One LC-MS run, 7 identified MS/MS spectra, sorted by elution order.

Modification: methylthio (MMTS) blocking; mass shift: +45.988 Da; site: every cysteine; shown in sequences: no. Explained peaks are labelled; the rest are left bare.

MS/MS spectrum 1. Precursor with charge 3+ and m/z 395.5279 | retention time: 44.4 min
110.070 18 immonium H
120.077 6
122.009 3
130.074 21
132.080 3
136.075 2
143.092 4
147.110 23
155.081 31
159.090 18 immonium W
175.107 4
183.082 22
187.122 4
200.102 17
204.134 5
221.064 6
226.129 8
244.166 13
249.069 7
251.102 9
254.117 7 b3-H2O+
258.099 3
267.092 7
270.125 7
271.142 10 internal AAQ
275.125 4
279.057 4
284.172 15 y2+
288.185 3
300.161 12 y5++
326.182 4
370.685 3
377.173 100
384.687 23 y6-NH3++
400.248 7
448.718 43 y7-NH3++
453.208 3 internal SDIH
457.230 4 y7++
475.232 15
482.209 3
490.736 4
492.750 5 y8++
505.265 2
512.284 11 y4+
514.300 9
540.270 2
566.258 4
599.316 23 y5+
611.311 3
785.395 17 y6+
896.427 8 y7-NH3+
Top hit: EAAQWSDIHK
Chance of being right: 99%
Neutral mass: 1183.562 Da | Termini: one end was not made by the enzyme | Stretches of unproven order: E1-A2, D7-I8, H9-K10

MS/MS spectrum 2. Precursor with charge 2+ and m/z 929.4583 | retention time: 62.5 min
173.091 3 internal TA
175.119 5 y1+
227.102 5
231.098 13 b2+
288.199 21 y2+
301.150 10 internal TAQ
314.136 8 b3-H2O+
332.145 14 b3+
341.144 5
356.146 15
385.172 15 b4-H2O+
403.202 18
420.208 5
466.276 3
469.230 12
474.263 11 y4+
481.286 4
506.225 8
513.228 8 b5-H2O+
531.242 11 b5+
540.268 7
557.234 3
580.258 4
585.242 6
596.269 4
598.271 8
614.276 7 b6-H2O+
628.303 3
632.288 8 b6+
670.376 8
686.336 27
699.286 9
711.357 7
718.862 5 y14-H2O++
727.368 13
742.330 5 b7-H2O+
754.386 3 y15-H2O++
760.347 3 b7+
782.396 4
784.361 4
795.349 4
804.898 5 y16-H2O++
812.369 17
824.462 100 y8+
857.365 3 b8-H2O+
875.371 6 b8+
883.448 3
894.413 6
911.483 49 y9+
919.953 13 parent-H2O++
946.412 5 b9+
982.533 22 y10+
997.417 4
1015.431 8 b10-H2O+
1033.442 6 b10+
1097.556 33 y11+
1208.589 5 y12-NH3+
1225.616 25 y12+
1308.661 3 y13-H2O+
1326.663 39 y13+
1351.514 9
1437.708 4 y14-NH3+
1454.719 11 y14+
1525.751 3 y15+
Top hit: TETAQTQDASPGPVADLR selected as M+1
Chance of being right: 99%
Neutral mass: 1856.902 Da (M+1 peak) | Stretches of unproven order: T1-E2, P11-V14, A15-D16

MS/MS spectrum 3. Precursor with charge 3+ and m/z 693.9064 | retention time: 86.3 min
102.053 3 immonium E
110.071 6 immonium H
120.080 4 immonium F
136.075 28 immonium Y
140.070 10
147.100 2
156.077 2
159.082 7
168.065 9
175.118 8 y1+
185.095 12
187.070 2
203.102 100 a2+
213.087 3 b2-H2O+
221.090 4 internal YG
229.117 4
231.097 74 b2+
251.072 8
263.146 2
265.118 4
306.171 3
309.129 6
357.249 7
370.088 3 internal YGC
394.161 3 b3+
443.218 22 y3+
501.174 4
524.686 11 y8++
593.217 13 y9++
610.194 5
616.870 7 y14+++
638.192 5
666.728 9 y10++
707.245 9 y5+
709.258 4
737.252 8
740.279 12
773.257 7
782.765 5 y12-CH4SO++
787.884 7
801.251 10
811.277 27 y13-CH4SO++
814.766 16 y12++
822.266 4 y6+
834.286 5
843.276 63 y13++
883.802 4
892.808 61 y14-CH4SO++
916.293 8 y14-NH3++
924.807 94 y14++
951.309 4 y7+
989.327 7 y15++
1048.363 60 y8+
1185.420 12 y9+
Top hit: TEYGCFM[+15.9949]HPEDCDHMR selected as M+1
Chance of being right: 99%
Neutral mass: 2078.697 Da (M+1 peak) | Stretches of unproven order: C5-F6, C12-D13, H14-M15

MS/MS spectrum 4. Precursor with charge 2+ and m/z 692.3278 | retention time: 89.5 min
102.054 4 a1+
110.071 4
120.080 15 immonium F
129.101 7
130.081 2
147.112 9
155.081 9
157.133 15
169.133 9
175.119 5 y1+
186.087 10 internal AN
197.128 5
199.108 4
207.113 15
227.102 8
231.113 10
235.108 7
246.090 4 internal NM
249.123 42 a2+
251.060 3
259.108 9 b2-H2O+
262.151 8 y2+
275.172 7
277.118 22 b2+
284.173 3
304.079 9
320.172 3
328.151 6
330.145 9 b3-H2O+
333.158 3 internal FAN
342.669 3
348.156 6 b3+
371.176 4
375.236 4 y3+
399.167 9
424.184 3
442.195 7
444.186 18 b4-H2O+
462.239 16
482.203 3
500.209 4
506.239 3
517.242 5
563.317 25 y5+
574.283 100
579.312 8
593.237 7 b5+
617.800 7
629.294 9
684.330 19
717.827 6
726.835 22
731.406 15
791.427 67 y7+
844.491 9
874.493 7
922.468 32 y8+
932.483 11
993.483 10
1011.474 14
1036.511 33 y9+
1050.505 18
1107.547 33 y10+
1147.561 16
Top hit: EFANMVQ[+0.9840]TSISR
Chance of being right: 90%
Neutral mass: 1382.641 Da | Stretches of unproven order: E1-F2, V6-Q7, T8-S9

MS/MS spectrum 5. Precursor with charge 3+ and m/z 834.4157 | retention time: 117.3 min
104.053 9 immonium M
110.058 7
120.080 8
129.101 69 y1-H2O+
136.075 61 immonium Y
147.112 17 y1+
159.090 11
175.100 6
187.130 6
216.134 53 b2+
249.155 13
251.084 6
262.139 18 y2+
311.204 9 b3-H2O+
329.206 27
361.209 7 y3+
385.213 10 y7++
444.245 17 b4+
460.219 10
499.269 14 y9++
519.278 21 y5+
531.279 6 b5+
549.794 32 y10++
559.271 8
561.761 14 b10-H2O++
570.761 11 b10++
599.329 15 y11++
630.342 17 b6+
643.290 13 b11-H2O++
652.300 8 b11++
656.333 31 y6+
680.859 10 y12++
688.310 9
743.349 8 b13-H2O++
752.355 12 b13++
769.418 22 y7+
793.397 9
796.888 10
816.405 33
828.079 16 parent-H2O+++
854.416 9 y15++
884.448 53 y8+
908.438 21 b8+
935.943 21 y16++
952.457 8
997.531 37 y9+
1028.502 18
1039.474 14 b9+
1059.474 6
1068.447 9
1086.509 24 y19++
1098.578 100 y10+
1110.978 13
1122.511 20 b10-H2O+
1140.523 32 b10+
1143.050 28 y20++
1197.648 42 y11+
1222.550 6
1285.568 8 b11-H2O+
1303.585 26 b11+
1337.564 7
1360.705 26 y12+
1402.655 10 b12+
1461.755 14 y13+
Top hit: SKIDSVYDMTYVTLDIHSAVDK selected as M+1
Chance of being right: 99%
Neutral mass: 2500.225 Da (M+1 peak) | Stretches of unproven order: S1-K2, S18-A19

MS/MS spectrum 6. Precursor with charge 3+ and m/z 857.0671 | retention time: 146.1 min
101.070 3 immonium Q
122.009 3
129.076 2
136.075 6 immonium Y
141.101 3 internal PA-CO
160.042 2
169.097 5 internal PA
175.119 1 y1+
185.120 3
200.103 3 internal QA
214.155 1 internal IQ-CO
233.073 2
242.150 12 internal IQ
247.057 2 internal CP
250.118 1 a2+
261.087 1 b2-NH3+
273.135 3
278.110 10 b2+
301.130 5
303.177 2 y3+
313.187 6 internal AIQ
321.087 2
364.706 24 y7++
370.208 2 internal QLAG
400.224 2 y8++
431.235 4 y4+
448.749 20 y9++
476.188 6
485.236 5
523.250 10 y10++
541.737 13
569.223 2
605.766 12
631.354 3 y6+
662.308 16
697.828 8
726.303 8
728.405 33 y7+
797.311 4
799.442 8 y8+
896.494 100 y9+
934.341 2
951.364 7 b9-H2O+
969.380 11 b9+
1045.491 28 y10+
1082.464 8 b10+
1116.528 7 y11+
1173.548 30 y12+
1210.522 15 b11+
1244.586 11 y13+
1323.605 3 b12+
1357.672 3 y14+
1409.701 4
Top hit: YNCGLEATAIQLAGACPAPSIQAGR selected as M+2
Chance of being right: 99%
Neutral mass: 2568.179 Da (M+2 peak) | Stretches of unproven order: Y1-N2, C3-A9, S20-I21, A23-G24

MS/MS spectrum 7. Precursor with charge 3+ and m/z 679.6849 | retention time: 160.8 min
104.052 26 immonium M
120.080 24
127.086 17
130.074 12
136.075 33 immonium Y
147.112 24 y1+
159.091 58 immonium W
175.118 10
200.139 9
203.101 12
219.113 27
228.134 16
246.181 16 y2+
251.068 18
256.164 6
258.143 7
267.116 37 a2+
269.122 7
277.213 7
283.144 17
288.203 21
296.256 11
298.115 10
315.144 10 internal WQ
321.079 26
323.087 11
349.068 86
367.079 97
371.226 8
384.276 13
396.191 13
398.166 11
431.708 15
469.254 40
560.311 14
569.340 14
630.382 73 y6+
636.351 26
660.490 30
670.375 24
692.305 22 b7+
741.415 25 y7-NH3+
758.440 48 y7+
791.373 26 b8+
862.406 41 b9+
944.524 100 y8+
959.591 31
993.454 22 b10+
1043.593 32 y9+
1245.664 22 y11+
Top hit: YMGSGPVVAMVWQGLDVVK selected as M+1
Chance of being right: 99%
Neutral mass: 2036.033 Da (M+1 peak) | Stretches of unproven order: Y1-V7, G14-V17

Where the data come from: This one is from Heligmosomoides polygyrus bakeri. Sample conditions: material: excretory-secretory products; time: L4 stage (6 days post infection). The proteins were cleaved with trypsin. Spectrometer: LTQ Orbitrap Elite.